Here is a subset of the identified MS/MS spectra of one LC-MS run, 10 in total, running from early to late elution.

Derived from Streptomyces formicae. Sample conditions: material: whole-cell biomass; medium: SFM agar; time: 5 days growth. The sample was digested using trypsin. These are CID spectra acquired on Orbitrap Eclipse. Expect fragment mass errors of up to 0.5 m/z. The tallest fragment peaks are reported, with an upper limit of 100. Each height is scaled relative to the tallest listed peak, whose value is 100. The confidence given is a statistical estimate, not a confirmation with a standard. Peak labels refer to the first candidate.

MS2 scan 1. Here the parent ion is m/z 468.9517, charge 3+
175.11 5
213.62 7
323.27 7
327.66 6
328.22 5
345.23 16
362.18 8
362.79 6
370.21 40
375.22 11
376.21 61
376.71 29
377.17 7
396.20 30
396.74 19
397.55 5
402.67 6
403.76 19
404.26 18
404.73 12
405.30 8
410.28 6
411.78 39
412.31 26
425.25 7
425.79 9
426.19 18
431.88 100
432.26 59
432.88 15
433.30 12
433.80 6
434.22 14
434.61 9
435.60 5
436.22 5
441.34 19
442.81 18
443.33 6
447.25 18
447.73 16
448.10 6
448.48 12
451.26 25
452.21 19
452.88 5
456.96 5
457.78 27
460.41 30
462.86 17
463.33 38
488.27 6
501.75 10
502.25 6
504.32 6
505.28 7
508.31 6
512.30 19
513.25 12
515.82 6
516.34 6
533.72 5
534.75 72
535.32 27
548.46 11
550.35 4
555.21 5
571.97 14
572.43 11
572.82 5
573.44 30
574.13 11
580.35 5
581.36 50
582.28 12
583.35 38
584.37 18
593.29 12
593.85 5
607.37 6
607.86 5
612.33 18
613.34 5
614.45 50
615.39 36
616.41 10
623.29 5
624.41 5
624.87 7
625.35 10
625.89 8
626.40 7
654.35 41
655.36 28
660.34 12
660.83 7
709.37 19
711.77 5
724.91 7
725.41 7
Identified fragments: {"175.11": "y1+", "375.22": "y3+", "512.30": "y4+", "583.35": "y5+", "654.35": "y6+", "396.20": "y7++", "404.26": "b1+", "614.45": "b3+", "411.78": "b5++", "447.25": "b6++", "376.21": "a1+ or b4++", "463.33": "p-H2O+++", "584.37": "y5+ isotope"}
Best hit: (+304.21)-VPLHAAHSLR (0.99)

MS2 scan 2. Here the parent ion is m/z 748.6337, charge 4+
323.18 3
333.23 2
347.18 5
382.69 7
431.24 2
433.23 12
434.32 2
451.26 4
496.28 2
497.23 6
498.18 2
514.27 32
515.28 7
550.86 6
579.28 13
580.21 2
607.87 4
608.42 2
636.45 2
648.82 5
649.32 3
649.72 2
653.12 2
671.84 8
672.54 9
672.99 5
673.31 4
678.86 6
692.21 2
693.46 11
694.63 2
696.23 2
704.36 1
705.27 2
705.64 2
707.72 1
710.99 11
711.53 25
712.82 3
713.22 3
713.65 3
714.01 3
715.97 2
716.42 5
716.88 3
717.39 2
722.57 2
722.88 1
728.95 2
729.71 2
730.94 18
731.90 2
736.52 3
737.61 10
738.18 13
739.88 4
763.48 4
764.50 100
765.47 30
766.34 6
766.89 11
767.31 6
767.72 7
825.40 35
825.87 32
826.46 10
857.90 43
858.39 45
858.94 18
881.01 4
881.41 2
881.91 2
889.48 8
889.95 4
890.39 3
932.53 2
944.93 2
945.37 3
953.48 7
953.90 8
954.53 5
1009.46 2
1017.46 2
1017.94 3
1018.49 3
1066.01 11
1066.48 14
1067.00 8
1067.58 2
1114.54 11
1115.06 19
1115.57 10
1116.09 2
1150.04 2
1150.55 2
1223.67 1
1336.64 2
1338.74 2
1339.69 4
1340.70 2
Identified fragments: {"514.27": "y5+", "648.82": "y12++", "825.40": "y15++", "953.90": "y17++", "1066.48": "y19++", "1114.54": "y20++", "433.23": "b1+", "693.46": "b3+", "764.50": "b4+", "496.28": "y5-H2O+", "497.23": "y5-NH3+", "737.61": "y20-H2O+++", "434.32": "b1+ isotope", "498.18": "y5-NH3+ isotope", "515.28": "y5+ isotope", "694.63": "b3+ isotope", "765.47": "b4+ isotope"}
Best hit: (+304.21)-QPYAPPQQQPQQPGPRPYDQGPGR (0.90)

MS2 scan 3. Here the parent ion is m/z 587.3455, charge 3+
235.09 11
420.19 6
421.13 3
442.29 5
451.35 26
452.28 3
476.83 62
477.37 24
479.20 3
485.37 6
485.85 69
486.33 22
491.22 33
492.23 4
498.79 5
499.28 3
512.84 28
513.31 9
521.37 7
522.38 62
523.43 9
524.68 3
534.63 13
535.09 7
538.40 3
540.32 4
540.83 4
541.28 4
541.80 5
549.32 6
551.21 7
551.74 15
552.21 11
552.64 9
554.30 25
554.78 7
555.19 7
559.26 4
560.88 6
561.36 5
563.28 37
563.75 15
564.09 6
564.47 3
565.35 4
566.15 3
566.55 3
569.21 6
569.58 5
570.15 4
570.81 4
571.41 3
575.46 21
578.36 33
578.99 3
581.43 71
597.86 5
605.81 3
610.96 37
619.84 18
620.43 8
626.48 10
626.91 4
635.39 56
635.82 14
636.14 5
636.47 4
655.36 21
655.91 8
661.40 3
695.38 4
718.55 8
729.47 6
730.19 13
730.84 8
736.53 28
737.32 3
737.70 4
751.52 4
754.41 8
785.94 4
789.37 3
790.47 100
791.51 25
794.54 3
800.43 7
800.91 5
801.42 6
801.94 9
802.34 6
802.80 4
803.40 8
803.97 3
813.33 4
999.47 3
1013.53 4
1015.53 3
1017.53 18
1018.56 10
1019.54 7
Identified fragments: {"451.35": "y1+", "522.38": "y2+", "736.53": "y4+", "485.85": "y6++", "635.82": "y9++", "491.22": "b2+", "661.40": "b4+", "790.47": "b5+", "512.84": "b7++", "563.28": "b8++", "619.84": "b9++", "655.36": "b10++", "718.55": "y4-H2O+", "476.83": "y6-H2O++", "626.48": "y9-H2O++", "554.30": "b8-H2O++", "610.96": "b9-H2O++", "581.43": "p-H2O+++", "452.28": "y1+ isotope", "492.23": "b2+ isotope", "523.43": "y2+ isotope", "791.51": "b5+ isotope"}
Best hit: (+304.21)-ADLGEPHTIAK(+304.21) (0.99)

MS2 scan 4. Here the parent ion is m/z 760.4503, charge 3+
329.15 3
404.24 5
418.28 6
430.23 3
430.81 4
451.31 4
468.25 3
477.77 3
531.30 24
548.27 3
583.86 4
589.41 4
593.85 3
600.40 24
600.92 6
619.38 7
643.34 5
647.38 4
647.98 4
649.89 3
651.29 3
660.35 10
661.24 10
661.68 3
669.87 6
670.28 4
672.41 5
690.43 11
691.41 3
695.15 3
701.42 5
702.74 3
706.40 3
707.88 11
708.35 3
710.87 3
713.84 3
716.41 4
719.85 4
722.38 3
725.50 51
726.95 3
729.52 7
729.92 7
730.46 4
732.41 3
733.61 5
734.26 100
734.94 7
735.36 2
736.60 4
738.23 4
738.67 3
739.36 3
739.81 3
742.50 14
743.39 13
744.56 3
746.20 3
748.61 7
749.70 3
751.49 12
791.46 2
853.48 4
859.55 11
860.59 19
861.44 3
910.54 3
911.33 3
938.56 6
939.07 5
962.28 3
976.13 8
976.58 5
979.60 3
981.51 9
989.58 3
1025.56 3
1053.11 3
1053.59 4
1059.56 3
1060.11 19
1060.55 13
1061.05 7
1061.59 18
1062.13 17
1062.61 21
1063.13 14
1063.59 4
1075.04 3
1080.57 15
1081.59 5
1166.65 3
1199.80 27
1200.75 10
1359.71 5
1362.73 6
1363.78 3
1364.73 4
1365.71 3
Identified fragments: {"329.15": "y3+", "860.59": "y5+", "989.58": "y6+", "1199.80": "y8+", "600.40": "y8++", "649.89": "y9++", "938.56": "y15++", "404.24": "b1+", "589.41": "b4+", "690.43": "b5+", "853.48": "b6+", "981.51": "b7+", "1080.57": "b8+", "976.13": "b13++", "1053.11": "b15++", "672.41": "b5-H2O+", "1062.61": "b8-H2O+", "691.41": "b5+ isotope", "861.44": "y5+ isotope", "1081.59": "b8+ isotope", "1200.75": "y8+ isotope"}
Best hit: (+304.21)-VGGATYQVPIEVK(+304.21)PGR (0.99)

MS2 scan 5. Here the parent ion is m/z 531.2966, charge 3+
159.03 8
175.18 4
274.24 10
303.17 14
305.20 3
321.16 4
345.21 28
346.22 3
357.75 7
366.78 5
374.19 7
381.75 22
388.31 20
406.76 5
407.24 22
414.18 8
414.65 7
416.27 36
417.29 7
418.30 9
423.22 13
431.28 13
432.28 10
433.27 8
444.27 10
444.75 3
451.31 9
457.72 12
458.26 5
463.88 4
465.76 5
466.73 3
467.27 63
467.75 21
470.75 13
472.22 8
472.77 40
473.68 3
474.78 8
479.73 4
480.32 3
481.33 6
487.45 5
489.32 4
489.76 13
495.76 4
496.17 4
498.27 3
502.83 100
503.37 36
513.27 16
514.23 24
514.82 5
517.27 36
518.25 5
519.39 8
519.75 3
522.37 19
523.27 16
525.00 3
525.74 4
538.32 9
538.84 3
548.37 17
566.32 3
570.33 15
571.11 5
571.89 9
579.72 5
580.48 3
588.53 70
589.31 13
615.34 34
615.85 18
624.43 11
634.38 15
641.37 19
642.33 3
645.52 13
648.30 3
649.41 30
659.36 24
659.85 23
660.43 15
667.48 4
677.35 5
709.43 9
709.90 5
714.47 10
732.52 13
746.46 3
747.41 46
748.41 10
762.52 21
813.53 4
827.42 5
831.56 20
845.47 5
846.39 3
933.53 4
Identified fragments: {"175.18": "y1+", "274.24": "y2+", "345.21": "y3+", "416.27": "y4+", "517.27": "y5+", "659.36": "y7+", "845.47": "y8+", "423.22": "y8++", "479.73": "y9++", "634.38": "b3+", "747.41": "b4+", "933.53": "b5+", "467.27": "b5++", "502.83": "b6++", "538.32": "b7++", "624.43": "b9++", "659.85": "b10++", "709.43": "b11++", "641.37": "y7-H2O+", "615.34": "b9-H2O++", "588.53": "y6+ or b8++", "159.03": "imm W", "417.29": "y4+ isotope", "518.25": "y5+ isotope", "748.41": "b4+ isotope", "846.39": "y8+ isotope"}
Best hit: (+304.21)-EAELWAATAAVR (0.99)

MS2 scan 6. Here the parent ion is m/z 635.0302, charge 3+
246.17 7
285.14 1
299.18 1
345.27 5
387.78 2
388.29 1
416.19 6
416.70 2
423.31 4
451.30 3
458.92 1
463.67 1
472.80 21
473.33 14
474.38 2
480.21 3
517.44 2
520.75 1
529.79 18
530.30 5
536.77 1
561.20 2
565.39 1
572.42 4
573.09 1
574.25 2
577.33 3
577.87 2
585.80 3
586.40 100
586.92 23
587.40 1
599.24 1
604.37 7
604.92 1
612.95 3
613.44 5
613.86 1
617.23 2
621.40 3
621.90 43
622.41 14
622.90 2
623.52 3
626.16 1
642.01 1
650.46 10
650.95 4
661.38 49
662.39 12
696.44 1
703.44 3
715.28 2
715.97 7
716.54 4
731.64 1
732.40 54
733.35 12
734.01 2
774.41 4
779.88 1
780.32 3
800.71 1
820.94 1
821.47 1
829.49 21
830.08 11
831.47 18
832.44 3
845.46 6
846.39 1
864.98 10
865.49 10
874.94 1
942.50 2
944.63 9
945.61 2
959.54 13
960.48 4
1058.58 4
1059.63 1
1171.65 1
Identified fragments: {"246.17": "y2+", "345.27": "y3+", "473.33": "y4+", "604.37": "y5+", "661.38": "y6+", "732.40": "y7+", "845.46": "y8+", "423.31": "y8++", "959.54": "y9+", "480.21": "y9++", "517.44": "b2+", "703.44": "b4+", "774.41": "b5+", "831.47": "b6+", "944.63": "b7+", "472.80": "b7++", "1058.58": "b8+", "529.79": "b8++", "586.40": "b9++", "621.90": "b10++", "650.46": "b11++", "715.97": "b12++", "829.49": "b14++", "864.98": "b15++", "942.50": "y9-NH3+", "577.33": "b9-H2O++", "612.95": "b10-H2O++", "474.38": "y4+ isotope", "662.39": "y6+ isotope", "733.35": "y7+ isotope", "832.44": "b6+ isotope", "846.39": "y8+ isotope", "945.61": "b7+ isotope", "960.48": "y9+ isotope", "1059.63": "b8+ isotope"}
Best hit: (+304.21)-VLGEAGINIAGMQVAR (0.99)

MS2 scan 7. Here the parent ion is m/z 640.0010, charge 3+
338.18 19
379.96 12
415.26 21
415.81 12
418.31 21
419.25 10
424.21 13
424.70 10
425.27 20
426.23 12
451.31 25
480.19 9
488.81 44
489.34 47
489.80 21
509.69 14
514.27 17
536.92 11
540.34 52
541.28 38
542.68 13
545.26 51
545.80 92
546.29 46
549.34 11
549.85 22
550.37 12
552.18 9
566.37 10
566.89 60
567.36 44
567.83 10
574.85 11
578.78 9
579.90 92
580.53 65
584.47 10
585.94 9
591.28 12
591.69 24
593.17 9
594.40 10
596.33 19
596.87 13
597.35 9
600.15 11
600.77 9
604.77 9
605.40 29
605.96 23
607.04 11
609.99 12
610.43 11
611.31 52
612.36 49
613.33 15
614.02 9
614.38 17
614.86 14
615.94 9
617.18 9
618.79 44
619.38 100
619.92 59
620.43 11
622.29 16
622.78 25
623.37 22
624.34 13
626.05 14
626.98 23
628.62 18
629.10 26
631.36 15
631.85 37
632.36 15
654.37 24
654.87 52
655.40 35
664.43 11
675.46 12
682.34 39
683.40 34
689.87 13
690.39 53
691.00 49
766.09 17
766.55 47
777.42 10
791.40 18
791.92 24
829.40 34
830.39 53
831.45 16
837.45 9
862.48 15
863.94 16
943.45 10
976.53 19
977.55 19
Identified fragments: {"338.18": "y2+", "425.27": "y3+", "540.34": "y4+", "611.31": "y5+", "682.34": "y6+", "829.40": "y7+", "415.26": "y7++", "622.29": "y11++", "418.31": "b1+", "675.46": "b4+", "976.53": "b7+", "488.81": "b7++", "545.80": "b8++", "618.79": "b9++", "654.37": "b10++", "689.87": "b11++"}
Best hit: (+304.21)-IGEATAELFAADSYR (0.90)

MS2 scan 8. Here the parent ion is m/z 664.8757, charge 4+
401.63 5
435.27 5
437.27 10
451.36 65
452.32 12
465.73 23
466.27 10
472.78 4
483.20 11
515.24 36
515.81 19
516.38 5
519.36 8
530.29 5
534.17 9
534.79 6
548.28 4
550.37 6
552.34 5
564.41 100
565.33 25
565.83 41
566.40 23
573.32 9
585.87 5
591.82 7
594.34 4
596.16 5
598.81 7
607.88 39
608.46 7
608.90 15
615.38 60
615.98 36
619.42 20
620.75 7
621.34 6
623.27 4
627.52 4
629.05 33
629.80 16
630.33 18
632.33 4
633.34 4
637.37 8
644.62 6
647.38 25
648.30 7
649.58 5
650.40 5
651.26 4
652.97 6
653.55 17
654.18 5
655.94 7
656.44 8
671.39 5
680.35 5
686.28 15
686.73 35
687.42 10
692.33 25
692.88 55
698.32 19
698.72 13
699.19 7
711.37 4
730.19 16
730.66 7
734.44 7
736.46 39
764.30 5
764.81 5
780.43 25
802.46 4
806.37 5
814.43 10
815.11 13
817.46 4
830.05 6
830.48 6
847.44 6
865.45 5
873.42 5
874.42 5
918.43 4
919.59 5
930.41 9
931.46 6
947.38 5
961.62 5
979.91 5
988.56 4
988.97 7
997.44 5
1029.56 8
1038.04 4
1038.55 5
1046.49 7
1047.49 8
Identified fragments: {"451.36": "y1+", "564.41": "y2+", "814.43": "y11++", "519.36": "b2+", "802.46": "b5+", "873.42": "b6+", "930.41": "b7+", "1029.56": "b8+", "630.33": "b10++", "452.32": "y1+ isotope", "565.33": "y2+ isotope", "931.46": "b7+ isotope"}
Best hit: (+304.21)-VDPADAGVQTTWIAYTVLK(+304.21) (0.99)

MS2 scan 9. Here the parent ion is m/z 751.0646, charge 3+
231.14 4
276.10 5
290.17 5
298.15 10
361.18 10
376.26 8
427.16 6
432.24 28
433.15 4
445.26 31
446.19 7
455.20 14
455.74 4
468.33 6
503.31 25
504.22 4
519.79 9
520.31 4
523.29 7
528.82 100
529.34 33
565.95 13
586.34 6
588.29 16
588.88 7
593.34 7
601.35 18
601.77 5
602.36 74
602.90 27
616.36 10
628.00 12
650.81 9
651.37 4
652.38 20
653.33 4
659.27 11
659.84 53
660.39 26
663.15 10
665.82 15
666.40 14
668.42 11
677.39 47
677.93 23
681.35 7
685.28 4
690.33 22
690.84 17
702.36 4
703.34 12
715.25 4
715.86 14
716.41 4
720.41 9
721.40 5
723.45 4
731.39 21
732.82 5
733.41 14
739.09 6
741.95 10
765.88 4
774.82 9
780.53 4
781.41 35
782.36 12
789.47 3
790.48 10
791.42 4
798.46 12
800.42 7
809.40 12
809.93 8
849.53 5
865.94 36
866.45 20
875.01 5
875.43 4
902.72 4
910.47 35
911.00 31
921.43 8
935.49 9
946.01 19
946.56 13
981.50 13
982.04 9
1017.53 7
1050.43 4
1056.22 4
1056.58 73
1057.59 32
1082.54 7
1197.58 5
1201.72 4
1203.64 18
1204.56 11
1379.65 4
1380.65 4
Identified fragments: {"290.17": "y2+", "361.18": "y3+", "432.24": "y4+", "503.31": "y5+", "616.36": "y6+", "703.34": "y7+", "790.48": "y8+", "921.43": "y9+", "1050.43": "y10+", "660.39": "b3+", "789.47": "b4+", "902.72": "b5+", "1017.53": "b6+", "1201.72": "b8+", "665.82": "b9++", "731.39": "b10++", "774.82": "b11++", "875.01": "b13++", "910.47": "b14++", "946.01": "b15++", "981.50": "b16++", "685.28": "y7-H2O+", "809.40": "b12-H2O++", "865.94": "b13-H2O++", "433.15": "y4+ isotope", "504.22": "y5+ isotope", "791.42": "y8+ isotope"}
Best hit: (+304.21)-LLEEIDLAEMSSLAAADR (0.90)

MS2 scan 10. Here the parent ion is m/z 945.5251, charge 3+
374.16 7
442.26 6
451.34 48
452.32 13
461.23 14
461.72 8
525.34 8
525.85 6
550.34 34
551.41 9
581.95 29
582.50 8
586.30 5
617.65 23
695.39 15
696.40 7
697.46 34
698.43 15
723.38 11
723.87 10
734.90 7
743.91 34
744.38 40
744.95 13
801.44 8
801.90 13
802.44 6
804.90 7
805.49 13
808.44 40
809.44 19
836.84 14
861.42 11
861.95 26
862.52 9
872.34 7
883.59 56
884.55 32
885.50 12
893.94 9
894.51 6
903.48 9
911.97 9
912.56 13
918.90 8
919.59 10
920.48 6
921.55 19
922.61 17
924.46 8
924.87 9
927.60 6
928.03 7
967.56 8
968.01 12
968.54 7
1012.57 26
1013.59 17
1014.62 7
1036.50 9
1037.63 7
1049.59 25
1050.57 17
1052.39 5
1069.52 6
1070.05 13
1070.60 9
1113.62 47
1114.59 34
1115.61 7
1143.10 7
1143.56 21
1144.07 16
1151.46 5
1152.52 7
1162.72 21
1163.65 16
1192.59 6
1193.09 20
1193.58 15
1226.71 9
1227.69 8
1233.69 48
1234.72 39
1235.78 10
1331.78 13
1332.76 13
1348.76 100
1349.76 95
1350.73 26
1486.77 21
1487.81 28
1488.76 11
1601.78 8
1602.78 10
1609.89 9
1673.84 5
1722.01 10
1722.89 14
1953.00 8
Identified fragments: {"451.34": "y1+", "550.34": "y2+", "1486.77": "y9+", "744.38": "y9++", "1601.78": "y10+", "801.90": "y10++", "836.84": "y11++", "893.94": "y12++", "1070.60": "y15++", "1144.07": "y16++", "695.39": "b4+", "808.44": "b5+", "921.55": "b6+", "461.23": "b6++", "1049.59": "b7+", "525.34": "b7++", "1162.72": "b8+", "581.95": "b8++", "1233.69": "b9+", "617.65": "b9++", "1348.76": "b10+", "1143.56": "b17++", "1193.09": "b18++", "1193.58": "y7-NH3+", "734.90": "y9-H2O++", "903.48": "b6-H2O+", "452.32": "y1+ isotope", "551.41": "y2+ isotope", "696.40": "b4+ isotope", "809.44": "b5+ isotope", "1050.57": "b7+ isotope", "1163.65": "b8+ isotope", "1234.72": "b9+ isotope", "1349.76": "b10+ isotope"}
Best hit: (+304.21)-ADGFILQLADLYLTEWMVK(+304.21) (0.99)